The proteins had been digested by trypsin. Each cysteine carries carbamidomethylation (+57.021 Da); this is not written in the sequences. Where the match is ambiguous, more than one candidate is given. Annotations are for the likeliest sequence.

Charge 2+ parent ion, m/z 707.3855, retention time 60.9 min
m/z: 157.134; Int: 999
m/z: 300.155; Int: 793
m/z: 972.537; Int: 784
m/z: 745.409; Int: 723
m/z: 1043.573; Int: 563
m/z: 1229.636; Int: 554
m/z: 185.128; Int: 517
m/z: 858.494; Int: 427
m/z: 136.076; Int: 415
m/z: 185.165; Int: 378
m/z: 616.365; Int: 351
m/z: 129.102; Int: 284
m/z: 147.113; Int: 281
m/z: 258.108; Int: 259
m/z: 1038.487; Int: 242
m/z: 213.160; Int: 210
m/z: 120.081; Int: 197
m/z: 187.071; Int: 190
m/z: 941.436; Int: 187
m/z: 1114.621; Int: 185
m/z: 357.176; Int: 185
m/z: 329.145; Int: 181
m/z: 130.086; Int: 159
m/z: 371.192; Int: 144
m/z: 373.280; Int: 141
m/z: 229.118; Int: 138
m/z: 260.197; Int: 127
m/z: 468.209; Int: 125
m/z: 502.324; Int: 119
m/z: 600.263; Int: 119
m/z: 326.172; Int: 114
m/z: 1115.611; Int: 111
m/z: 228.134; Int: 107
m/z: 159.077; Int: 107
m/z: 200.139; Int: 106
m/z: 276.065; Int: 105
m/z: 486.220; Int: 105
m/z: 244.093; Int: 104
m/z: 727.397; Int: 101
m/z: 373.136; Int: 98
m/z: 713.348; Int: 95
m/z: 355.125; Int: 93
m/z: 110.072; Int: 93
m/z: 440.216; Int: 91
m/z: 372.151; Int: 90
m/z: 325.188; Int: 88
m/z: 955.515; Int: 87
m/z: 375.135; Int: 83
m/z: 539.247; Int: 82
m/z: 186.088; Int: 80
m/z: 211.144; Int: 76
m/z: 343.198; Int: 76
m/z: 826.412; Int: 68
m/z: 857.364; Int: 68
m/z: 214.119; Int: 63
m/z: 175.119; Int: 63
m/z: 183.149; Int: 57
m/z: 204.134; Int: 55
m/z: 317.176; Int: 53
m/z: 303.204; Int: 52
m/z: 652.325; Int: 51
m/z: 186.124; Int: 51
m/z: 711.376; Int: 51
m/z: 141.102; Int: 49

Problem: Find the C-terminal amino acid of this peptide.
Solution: Lysine, written K.

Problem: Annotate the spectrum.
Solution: 147.113 y1+ +K, 260.197 y2+ +L, 373.280 y3+ +L, 502.324 y4+ +E, 616.365 y5+ +N, 745.409 y6+ +E, 858.494 y7+ +I, 972.537 y8+ +N, 1043.573 y9+ +A, 1229.636 y11+ +DA, 185.128 b2+ +AL, 300.155 b3+ +D, 371.192 b4+ +A, 129.102 y1-H2O+, 130.086 y1-NH3+, 727.397 y6-H2O+, 955.515 y8-NH3+, 539.247 b6-NH3+, 652.325 b7-NH3+, 157.134 a2+, 343.198 a4+, 159.077 internal DA-CO, 186.088 internal AN, 187.071 internal DA, 200.139 internal NI-CO, 228.134 internal NI, 229.118 internal LD, 244.093 internal EN, 258.108 internal DAA, 355.125 internal ENE-H2O, 357.176 internal NIE, 372.151 internal DAAN, 373.136 internal ENE, 486.220 internal IENE

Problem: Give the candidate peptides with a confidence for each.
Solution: ALDAANIENELLK (firm)

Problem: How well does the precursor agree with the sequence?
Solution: That is an error of +3.8 ppm, since the calculated m/z is 707.3828.

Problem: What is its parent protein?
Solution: TMF_TATA_bd domain-containing protein (A0A3Q0KU06), residues 775 to 787.

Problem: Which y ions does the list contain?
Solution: y1, y2, y3, y4, y5, y6, y7, y8, y9 and y11.

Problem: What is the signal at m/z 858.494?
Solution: Assignment for m/z 858.494: y7+, i.e. the last 7 residues (IENELLK), charge 1+.